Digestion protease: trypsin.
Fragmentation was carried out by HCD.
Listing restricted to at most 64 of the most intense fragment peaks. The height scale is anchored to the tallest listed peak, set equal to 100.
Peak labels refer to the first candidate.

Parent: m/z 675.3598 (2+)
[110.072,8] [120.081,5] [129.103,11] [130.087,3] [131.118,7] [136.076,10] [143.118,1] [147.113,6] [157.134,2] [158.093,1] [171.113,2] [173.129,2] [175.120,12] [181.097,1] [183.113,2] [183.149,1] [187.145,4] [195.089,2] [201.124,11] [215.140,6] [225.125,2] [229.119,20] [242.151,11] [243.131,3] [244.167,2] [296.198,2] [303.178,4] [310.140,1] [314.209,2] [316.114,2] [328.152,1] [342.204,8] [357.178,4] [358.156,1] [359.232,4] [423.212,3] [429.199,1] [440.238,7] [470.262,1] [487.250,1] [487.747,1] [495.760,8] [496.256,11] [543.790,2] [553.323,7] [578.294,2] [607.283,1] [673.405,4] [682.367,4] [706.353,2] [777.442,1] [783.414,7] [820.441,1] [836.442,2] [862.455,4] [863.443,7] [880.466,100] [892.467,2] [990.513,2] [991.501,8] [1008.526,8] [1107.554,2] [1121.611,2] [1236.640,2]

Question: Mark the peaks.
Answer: 175.120 is y1 +R, 303.178 is y2 +Q, 440.238 is y3 +H, 553.323 is y4 +I, 682.367 is y5 +E, 783.414 is y6 +T, 880.466 is y7 +P, 1008.526 is y8 +Q, 1121.611 is y9 +I, 1236.640 is y10 +D, 229.119 is b2 +LD, 342.204 is b3 +I, 470.262 is b4 +Q, 158.093 is y1-NH3, 423.212 is y3-NH3, 862.455 is y7-H2O, 863.443 is y7-NH3, 990.513 is y8-H2O, 991.501 is y8-NH3, 495.760 is y8-H2O++, 496.256 is y8-NH3++, 201.124 is a2, 314.209 is a3, 242.151 is int IQ, 310.140 is int PTE-H2O, 328.152 is int PTE, 357.178 is int DIQ, 578.294 is int PTEIH, 706.353 is int PTEIHQ, 110.072 is H immonium

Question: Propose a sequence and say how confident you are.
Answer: LDIQPTEIHQR
Confidence in the match: 0.99
Also possible: nothing close